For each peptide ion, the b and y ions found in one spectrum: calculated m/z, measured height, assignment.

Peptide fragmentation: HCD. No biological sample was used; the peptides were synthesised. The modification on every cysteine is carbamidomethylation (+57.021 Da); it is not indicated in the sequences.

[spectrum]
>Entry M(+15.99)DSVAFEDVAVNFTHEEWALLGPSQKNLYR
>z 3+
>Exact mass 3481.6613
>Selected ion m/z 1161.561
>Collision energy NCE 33
# mz  rel_int  annotation
175.119  17.15  y1
263.070  100.00  b2
338.182  7.88  y2
350.102  41.26  b3
449.170  20.36  b4
451.266  4.17  y3
503.277  4.27  y8++
520.207  21.14  b5
531.788  14.20  y9++
565.309  10.58  y4
588.330  6.90  y10++
644.872  3.16  y11++
667.276  3.43  b6
693.404  6.64  y5
821.463  4.62  y6
902.473  3.74  y15++
908.495  4.42  y7
911.345  3.85  b8
971.003  7.12  y16++
1005.548  35.72  y8
1021.526  5.28  y17++
1062.569  91.46  y9
1095.061  6.35  y18++
1152.082  19.07  y19++
1175.653  42.65  y10
1201.616  21.14  y20++
1237.135  27.81  y21++
1286.669  20.90  y22++
1288.737  25.29  y11
1344.182  16.56  y23++
1359.774  16.25  y12
1482.238  31.13  y25++
1517.756  40.14  y26++
1545.854  13.18  y13
1567.291  6.40  y27++
1674.896  7.59  y14
1803.939  7.10  y15
1940.998  5.26  y16

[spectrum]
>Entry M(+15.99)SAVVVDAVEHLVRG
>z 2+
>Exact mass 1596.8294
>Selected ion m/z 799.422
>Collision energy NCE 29
# mz  rel_int  annotation
232.140  10.30  y2
235.075  65.82  b2
306.112  53.17  b3
331.209  7.78  y3
405.180  63.82  b4
444.293  9.25  y4
498.267  3.47  y9++
504.249  31.96  b5
547.801  4.39  y10++
581.352  20.85  y5
597.336  6.76  y11++
603.317  7.99  b6
646.870  7.74  y12++
682.388  14.06  y13++
710.394  20.87  y6
789.381  4.39  b8
809.463  14.48  y7
880.500  32.71  y8
995.527  62.70  y9
1094.595  97.36  y10
1154.551  4.44  b11
1193.664  100.00  y11
1292.732  38.75  y12
1363.769  9.97  y13

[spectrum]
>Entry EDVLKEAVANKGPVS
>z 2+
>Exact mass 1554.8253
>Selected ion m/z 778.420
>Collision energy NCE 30
# mz  rel_int  annotation
205.118  1.40  y2
245.077  43.12  b2
302.171  32.18  y3
344.145  100.00  b3
359.193  28.88  y4
457.229  21.68  b4
487.287  26.83  y5
550.309  30.37  y11++
585.324  7.98  b5
599.327  2.63  b11++
601.330  22.05  y6
606.851  17.92  y12++
627.838  7.71  b12++
656.385  21.14  y13++
672.367  42.46  y7
676.364  8.76  b13++
713.899  4.50  y14++
714.367  28.00  b6
725.899  22.62  b14++
771.436  25.17  y8
785.404  29.44  b7
842.473  35.23  y9
884.472  26.17  b8
955.509  12.90  b9
971.516  45.12  y10
1069.552  7.00  b10
1099.611  26.68  y11
1197.647  11.29  b11
1212.695  6.30  y12
1254.669  12.62  b12

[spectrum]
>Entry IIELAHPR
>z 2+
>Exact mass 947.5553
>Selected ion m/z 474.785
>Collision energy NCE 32
# mz  rel_int  annotation
175.119  6.70  y1
227.175  17.97  b2
240.638  0.86  y4++
272.172  13.87  y2
297.180  2.44  y5++
356.218  8.35  b3
361.701  3.94  y6++
409.231  10.17  y3
418.243  7.33  y7++
469.302  1.11  b4
480.268  19.76  y4
593.352  32.01  y5
722.394  100.00  y6
835.478  16.69  y7

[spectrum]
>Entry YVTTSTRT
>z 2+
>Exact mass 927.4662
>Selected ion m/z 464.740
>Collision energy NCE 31
# mz  rel_int  annotation
120.066  0.75  y1
263.139  11.84  b2
276.167  0.86  y2
364.187  1.53  b3
377.214  3.04  y3
464.246  14.22  y4
565.294  26.17  y5
666.342  100.00  y6
765.410  9.41  y7

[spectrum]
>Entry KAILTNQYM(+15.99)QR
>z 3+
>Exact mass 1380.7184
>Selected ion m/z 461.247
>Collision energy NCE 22
# mz  rel_int  annotation
175.119  8.38  y1
200.139  3.13  b2
225.610  3.92  y3++
264.181  4.05  b5++
303.178  28.54  y2
307.142  17.07  y4++
313.223  20.91  b3
321.203  12.19  b6++
371.171  11.35  y5++
385.232  17.04  b7++
426.307  43.92  b4
428.193  10.57  y6++
450.213  100.00  y3
466.764  2.46  b8++
478.716  7.20  y7++
527.355  25.49  b5
535.258  6.09  y8++
540.281  2.11  b9++
613.276  95.61  y4
641.398  21.80  b6
741.335  22.16  y5
769.457  26.64  b7
855.378  3.36  y6
932.520  1.66  b8
956.425  0.93  y7

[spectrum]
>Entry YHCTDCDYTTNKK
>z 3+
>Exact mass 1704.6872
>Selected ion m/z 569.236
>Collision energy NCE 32
# mz  rel_int  annotation
147.113  11.85  y1
275.208  13.60  y2
296.177  10.51  y5++
301.130  100.00  b2
339.121  18.86  b5++
377.708  18.48  y6++
389.251  16.59  y3
419.136  3.70  b6++
435.222  4.32  y7++
461.160  23.00  b3
476.650  11.21  b7++
490.298  51.81  y4
562.208  7.20  b4
572.751  3.83  y9++
591.346  96.73  y5
608.705  2.73  b9++
623.274  7.45  y10++
659.229  5.83  b10++
677.235  46.90  b5
703.290  35.25  y11++
754.409  41.36  y6
771.819  11.21  y12++
837.265  11.98  b6
869.436  22.17  y7
952.292  57.52  b7
1029.467  7.78  y8
1115.356  4.37  b8
1144.494  8.40  y9
1245.542  2.20  y10

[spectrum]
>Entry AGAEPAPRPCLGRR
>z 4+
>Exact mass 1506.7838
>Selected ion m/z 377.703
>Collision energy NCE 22
# mz  rel_int  annotation
129.066  17.32  b2
130.085  0.57  y3+++
175.119  3.53  y1
200.103  3.55  b3
329.146  1.72  b4
337.859  0.76  y8+++
361.538  0.62  y9+++
379.708  0.56  y6++
393.889  100.00  y10+++
436.903  9.28  y11+++
457.759  0.24  y7++
460.582  14.06  y12+++
479.590  68.31  y13+++
506.285  12.90  y8++
541.804  5.87  y9++
590.330  72.75  y10++
654.851  3.53  y11++
758.409  0.30  y6

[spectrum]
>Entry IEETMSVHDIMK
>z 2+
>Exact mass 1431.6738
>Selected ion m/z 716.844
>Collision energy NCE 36
# mz  rel_int  annotation
147.113  64.11  y1
243.134  100.00  b2
278.153  24.79  y2
372.177  18.51  b3
391.237  15.84  y3
506.264  35.69  y4
643.323  80.22  y5
742.392  20.53  y6
829.424  48.10  y7
960.464  32.62  y8
1042.451  7.45  b9
1061.512  31.86  y9
1319.597  5.56  y11

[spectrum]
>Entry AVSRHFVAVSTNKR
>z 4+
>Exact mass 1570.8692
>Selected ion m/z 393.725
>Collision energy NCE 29
# mz  rel_int  annotation
171.113  27.93  b2
175.119  24.06  y1
209.132  4.20  y3++
258.145  2.97  b3
259.656  6.34  y4++
266.485  0.79  b7+++
276.156  15.62  b5++
303.172  25.42  y5++
303.214  19.54  y2
341.198  3.50  y9+++
349.690  79.93  b6++
352.706  24.55  y6++
386.884  3.47  y10+++
388.225  51.37  y7++
399.224  66.46  b7++
414.246  13.73  b4
417.257  38.35  y3
434.743  77.73  b8++
437.759  22.95  y8++
438.918  1.35  y11+++
467.928  82.08  y12+++
484.277  15.34  b9++
500.951  25.63  y13+++
511.293  6.75  y9++
518.305  30.76  y4
527.793  6.98  b10++
551.305  44.95  b5
579.823  2.60  y10++
605.337  100.00  y5
698.373  33.11  b6
699.386  11.04  b13++
701.389  1.76  y12++
704.405  33.45  y6
775.442  41.82  y7
797.442  11.15  b7
868.479  6.29  b8
874.510  2.98  y8